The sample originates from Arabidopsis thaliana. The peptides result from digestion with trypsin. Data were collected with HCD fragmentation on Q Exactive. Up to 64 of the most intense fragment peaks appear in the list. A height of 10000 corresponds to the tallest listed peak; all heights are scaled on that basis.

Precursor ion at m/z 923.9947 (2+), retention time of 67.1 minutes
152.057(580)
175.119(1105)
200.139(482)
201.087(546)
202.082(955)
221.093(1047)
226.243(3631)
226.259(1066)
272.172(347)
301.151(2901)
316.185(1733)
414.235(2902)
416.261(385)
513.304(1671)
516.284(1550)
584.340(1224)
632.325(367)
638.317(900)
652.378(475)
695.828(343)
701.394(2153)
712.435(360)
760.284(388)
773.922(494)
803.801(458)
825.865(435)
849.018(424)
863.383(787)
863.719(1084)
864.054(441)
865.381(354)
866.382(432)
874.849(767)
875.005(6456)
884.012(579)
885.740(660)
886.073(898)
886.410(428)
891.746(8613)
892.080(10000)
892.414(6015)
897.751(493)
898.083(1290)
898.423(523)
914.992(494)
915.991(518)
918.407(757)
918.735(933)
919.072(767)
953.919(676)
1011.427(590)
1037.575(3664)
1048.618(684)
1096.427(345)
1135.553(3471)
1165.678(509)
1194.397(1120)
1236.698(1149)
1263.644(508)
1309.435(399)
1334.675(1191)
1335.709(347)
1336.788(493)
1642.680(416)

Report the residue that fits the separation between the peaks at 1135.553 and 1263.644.
They sit 128.091 apart, and that matches lysine (K) (residue mass 128.095).

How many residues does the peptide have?
It has 18 residues.

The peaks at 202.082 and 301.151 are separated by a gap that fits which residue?
They sit 99.069 apart, and that matches valine (V) (residue mass 99.068).

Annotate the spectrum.
p-H3PO4++ 875.005
y11-H3PO4 1037.575
y11 1135.553
b4 414.235
b3 301.151
y7 701.394
b5 513.304
b6 584.340
y13 1334.675
y13-H3PO4 1236.698
y1 175.119
b2 202.082
b11-H3PO4 1048.618
y12-H3PO4 1165.678
y12 1263.644
y15++ 773.922
p-H2O++ 914.992
y4 416.261
y12++ 632.325
b7 712.435

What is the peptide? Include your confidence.
SNVLVAKPVAS(+79.97)PTSAGIR
Estimated probability: 99%

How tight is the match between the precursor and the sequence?
Theory gives m/z 923.9930; the error is then +1.9 ppm.

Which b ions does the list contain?
b2, b3, b4, b5, b6 and b7.

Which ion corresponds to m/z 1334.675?
That's y13 at m/z 1334.675, in other words the last 13 residues (AKPVASPTSAGIR), charge 1+.

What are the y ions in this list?
y1, y4, y7, y11, y12, y13 and y15.